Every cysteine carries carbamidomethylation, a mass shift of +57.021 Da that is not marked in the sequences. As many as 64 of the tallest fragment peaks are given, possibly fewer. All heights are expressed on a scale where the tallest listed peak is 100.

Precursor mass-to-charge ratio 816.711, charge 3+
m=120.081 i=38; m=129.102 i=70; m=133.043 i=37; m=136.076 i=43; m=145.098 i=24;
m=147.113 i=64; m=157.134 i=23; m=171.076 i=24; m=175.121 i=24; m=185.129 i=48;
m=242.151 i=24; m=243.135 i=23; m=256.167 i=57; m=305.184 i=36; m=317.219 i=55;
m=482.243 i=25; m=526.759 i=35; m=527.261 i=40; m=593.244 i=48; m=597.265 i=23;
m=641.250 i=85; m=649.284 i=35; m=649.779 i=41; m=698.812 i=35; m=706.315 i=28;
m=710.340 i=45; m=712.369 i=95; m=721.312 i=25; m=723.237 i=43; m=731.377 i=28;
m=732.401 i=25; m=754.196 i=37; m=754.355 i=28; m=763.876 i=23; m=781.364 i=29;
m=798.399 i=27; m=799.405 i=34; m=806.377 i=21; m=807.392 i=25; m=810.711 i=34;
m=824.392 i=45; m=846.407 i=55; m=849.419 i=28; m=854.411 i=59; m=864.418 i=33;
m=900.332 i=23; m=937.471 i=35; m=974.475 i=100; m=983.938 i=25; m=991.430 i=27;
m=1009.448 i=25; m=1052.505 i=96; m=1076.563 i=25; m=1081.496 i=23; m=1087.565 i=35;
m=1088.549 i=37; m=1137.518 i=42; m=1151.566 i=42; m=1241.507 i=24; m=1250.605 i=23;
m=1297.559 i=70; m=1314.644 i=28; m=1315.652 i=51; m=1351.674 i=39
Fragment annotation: [(147.113, "y1 +K"), (305.184, "y3 +TG"), (712.369, "y6 +PFY"), (849.419, "y7 +H"), (1009.448, "y8 +C"), (1137.518, "y10 +GA"), (1297.559, "y11 +C"), (649.284, "y11++"), (698.812, "y12++ +V"), (983.938, "y17++"), (482.243, "b5"), (597.265, "b6 +D"), (710.340, "b7 +L"), (824.392, "b8 +N"), (937.471, "b9 +L"), (1052.505, "b10 +D"), (526.759, "b10++"), (1151.566, "b11 +V"), (129.102, "y1-H2O"), (991.430, "y8-H2O"), (171.076, "b2-H2O"), (806.377, "b8-H2O"), (810.711, "precursor-H2O+++"), (120.081, "imm F"), (133.043, "imm C(cam)"), (136.076, "imm Y"), (527.261, "b10++ iso1")]
Sequence: STVGHDLNLDVCGACHPFYTGK
Chance of being right: 99%
Mods: only the fixed ones | Molecular formula: C105H158N30O34S2 | Share of listed intensity explained: 46% | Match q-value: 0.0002 | Observed mass: 2447.111 Da | Residues whose order the peaks leave open: S1-H5, G13-A14, P17-Y19, T20-G21

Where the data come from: Protein cleavage by trypsin. Spectra were recorded on LTQ Orbitrap Elite using HCD fragmentation.